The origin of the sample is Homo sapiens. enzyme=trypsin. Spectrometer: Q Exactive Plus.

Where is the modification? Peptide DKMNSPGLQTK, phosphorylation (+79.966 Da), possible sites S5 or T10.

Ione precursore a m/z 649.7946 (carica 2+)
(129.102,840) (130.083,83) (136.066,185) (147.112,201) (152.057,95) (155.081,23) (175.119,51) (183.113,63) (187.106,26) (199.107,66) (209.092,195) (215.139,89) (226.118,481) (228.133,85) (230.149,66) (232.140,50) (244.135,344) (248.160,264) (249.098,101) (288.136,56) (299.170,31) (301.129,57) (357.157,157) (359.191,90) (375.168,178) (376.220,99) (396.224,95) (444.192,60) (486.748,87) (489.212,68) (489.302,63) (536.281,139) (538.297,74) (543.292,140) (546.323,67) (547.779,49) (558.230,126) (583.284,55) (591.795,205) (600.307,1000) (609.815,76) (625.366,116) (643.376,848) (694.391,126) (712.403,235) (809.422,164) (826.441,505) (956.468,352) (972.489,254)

The site is S5, that is, DKMNS[Phospho]PGLQTK. Compatible with y2 at 248.160, y3 at 376.220 and y6 at 643.376: S5. Not compatible: T10.

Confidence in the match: secure
What each peak is: 643.376 is y6 | 129.102 is y1-H2O | 826.441 is y8-H3PO4 | 226.118 is b2-H2O | 248.160 is y2 | 712.403 is y7-H3PO4 | 147.112 is y1 | 375.168 is b3 | 357.157 is b3-H2O | 543.292 is y10-H3PO4++ | 558.230 is b5-H3PO4 | 625.366 is y6-H2O | 376.220 is y3 | 396.224 is int(PGLQ) | 359.191 is y3-NH3 | 489.212 is b4 | 546.323 is y5 | 230.149 is y2-H2O | 489.302 is y4 | 299.170 is int(GLQ) | 155.081 is int(PG)